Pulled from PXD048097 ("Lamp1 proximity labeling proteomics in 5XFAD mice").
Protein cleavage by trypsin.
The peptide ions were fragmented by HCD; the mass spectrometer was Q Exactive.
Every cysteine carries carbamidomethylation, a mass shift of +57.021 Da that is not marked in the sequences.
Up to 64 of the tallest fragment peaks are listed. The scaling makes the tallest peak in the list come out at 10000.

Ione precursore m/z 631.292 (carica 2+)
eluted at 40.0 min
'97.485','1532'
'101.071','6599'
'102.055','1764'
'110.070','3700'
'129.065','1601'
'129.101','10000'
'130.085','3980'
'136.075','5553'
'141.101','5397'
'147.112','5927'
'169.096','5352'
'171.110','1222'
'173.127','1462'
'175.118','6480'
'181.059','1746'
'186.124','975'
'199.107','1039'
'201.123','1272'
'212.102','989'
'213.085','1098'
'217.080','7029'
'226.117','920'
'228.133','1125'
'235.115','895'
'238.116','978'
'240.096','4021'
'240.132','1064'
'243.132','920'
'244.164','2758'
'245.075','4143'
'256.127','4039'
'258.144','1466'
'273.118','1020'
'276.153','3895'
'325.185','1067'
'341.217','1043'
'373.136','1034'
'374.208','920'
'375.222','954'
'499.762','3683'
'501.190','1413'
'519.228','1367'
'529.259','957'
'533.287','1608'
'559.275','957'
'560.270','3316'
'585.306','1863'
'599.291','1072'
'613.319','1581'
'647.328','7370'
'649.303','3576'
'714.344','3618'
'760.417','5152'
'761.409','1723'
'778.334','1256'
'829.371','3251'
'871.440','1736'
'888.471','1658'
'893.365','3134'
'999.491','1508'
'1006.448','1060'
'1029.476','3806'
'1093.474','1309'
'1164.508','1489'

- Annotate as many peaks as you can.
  [(175.118, "y1 +R"), (374.208, "y4 +AGA"), (649.303, "y7 +GAM(ox)"), (778.334, "y8 +E"), (893.365, "y9 +D"), (1006.448, "y10 +L"), (1093.474, "y11 +S"), (1164.508, "y12 +A"), (169.096, "b2 +PA"), (256.127, "b3 +S"), (585.306, "y7-CH4SO"), (714.344, "y8-CH4SO"), (829.371, "y9-CH4SO"), (1029.476, "y11-CH4SO"), (238.116, "b3-H2O"), (141.101, "a2"), (228.133, "a3"), (599.291, "precursor-CH4SO(2+)"), (102.055, "imm(E)")]

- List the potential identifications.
  PASLDEGAM(ox)AGAR
Estimated confidence: 99%
Other contenders: -

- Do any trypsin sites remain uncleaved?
  None present.